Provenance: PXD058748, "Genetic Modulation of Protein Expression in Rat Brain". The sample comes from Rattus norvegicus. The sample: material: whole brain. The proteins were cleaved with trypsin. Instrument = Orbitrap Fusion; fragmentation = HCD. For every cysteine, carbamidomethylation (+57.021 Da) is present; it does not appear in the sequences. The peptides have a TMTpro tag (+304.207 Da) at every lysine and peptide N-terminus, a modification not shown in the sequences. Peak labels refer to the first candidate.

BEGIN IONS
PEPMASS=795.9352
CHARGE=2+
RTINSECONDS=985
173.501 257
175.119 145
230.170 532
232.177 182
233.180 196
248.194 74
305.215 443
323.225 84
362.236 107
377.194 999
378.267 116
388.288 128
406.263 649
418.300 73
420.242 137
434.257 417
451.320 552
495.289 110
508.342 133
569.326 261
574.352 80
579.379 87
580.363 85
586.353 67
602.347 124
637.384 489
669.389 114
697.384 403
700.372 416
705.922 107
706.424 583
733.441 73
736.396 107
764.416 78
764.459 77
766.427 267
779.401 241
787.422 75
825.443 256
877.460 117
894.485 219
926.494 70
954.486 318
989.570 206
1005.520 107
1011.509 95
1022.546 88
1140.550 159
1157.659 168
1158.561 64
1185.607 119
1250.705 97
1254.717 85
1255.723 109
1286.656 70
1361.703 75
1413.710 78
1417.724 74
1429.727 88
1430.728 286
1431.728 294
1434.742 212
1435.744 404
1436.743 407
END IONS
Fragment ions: 451.32 = y(1)+; 580.36 = y(2)+; 637.38 = y(3)+; 766.43 = y(4)+; 894.49 = y(5)+; 1022.55 = y(6)+; 1185.61 = y(7)+; 406.26 = b(1)+; 569.33 = b(2)+; 697.38 = b(3)+; 825.44 = b(4)+; 954.49 = b(5)+; 1011.51 = b(6)+; 1140.55 = b(7)+; 877.46 = y(5)-NH3+; 1005.52 = y(6)-NH3+; 378.27 = a(1)+; 669.39 = a(3)+; 926.49 = a(5)+; 787.42 = parent-NH3++; 305.22 = tag ion
Suggested sequence: TYQQEGEK [99%]
Modified residues: only the fixed ones
Calculated monoisotopic mass: 1589.8546 Da
Precursor mass error: +0.8 ppm
Organism: Rattus norvegicus
Precursor neutral mass: 1589.856 Da
Likely also present: EPAPQGQAGK/2 at m/z 795.96, with 508.34 = y(2)+; 579.38 = y(3)+; 602.35 = b(3)+; 764.46 = y(5)+; 989.57 = y(7)+; 1157.66 = y(9)+